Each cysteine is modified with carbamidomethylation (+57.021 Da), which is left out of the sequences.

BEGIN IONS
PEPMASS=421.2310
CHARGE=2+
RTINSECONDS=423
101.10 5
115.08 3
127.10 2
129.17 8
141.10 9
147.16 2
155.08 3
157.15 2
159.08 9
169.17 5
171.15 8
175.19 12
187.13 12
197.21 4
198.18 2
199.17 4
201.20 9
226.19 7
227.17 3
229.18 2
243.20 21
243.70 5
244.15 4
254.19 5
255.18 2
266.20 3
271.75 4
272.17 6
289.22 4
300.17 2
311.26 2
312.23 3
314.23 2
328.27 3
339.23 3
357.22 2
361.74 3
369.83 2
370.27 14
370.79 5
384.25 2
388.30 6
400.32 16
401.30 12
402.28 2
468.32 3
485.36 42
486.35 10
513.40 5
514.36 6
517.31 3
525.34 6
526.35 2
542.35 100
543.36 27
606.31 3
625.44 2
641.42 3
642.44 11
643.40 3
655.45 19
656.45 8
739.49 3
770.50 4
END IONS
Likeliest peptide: ADIGPVNR (0.99)
Modified residues: none | Chemical formula: C35H60N12O12 | Mass error: +2.5 ppm | Matched intensity: 60% | Cleavages seen: 7 of 7 | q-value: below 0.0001 | Protein match: Probable translation initiation factor IF-2 (infB, A9A2Z7) | Order not shown by the fragments: none
Interpreted peaks: {"y1-18": 157.15, "a2": 159.08, "b2-18": 169.17, "y1": 175.19, "b2": 187.13, "y4^2": 243.20, "y2": 289.22, "b3": 300.17, "b4-18": 339.23, "b4": 357.22, "y3-18": 370.27, "y3": 388.30, "y4-17": 468.32, "y4": 485.36, "y4 isotope": 486.35, "y5": 542.35, "y5 isotope": 543.36, "y6": 655.45, "y6 isotope": 656.45, "y7": 770.50}

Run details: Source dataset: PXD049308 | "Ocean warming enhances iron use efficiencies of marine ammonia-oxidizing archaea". Biological source: Nitrosopumilus maritimus SCM1. Sample conditions: strain: SCM1; material: whole cells; medium: trace metal clean medium with 1 mM ammonia. Digested with trypsin. Which instrument? Orbitrap Fusion. Fragment tolerance: 0.5 m/z.